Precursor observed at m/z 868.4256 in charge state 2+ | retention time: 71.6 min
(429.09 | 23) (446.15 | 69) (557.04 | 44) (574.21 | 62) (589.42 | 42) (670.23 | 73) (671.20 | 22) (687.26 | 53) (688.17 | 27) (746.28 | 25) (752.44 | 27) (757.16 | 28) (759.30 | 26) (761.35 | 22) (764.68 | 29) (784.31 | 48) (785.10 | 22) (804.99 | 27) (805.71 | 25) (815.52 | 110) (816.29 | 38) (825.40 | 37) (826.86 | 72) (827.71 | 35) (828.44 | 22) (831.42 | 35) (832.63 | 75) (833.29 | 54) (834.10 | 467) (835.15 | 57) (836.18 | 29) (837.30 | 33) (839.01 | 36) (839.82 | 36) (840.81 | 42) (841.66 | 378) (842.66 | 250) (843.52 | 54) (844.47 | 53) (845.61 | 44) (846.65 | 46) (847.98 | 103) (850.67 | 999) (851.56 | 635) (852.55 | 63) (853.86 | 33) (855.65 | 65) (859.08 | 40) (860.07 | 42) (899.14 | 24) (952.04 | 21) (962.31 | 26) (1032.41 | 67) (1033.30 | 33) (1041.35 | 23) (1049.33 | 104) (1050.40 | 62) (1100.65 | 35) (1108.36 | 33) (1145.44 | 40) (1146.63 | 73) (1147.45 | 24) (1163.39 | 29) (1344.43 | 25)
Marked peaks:
834.10: y(7)
962.31: y(8)
757.16: b(6)-NH3
746.28: a(6)
1049.33: b(8) or y(9)
835.15: y(7) iso1
Peptide call: [Carbamidomethyl]-QMEQISQFLQAAER - 35%
Neutral mass: 1734.837 Da

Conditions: Protease for the digest: trypsin. MS/MS fragmentation: CID. MS2 resolution: low (0.5 m/z tolerance).